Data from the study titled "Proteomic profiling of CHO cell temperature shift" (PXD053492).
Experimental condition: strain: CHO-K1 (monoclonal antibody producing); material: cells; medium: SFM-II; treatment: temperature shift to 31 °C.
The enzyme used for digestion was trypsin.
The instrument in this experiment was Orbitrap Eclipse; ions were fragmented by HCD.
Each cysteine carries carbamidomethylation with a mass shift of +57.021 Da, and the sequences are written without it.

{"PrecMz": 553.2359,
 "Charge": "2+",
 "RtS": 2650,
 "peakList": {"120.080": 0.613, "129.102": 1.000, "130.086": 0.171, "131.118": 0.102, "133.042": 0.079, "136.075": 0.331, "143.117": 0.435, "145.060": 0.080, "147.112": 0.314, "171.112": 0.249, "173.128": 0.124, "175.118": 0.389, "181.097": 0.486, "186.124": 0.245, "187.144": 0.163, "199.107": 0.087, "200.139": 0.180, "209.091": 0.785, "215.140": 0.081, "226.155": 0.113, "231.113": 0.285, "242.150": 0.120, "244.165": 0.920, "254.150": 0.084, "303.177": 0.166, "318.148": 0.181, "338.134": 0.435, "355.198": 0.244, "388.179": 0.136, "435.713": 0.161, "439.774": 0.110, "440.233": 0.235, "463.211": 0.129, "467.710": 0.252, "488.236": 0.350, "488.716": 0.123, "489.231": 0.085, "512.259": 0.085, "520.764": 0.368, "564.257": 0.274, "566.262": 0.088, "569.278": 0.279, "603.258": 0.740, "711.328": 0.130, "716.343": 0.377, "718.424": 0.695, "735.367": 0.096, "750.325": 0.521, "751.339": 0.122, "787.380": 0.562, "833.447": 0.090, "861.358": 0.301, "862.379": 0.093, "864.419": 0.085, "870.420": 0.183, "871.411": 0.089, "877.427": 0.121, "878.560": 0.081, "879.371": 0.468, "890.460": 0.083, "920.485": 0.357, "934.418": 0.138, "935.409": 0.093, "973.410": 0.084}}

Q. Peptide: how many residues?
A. The peptide has 9 residues.

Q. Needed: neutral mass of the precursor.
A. 1104.457 Da, i.e. (m/z − 1.00728) × 2.

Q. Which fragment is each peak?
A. 147.11 (y_1); 244.17 (y_2); 488.24 (y_4); 603.26 (y_5); 750.33 (y_6); 879.37 (y_7); 488.72 (y_8^2+); 129.10 (y_1-H2O); 130.09 (y_1-NH3); 226.16 (y_2-H2O); 355.20 (y_3-H2O); 861.36 (y_7-H2O); 209.09 (b_2-H2O); 338.13 (b_3-H2O); 199.11 (a_2); 120.08 (imm F)

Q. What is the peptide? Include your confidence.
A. EPEFDDEPK 99%
Another precursor seems to contribute: GLM[Oxidation]AFEHQR (2+, m/z 552.76): 171.11 (b_2); 175.12 (y_1); 303.18 (y_2); 318.15 (b_3); 440.23 (y_3); 569.28 (y_4); 716.34 (y_5); 787.38 (y_6); 934.42 (y_7)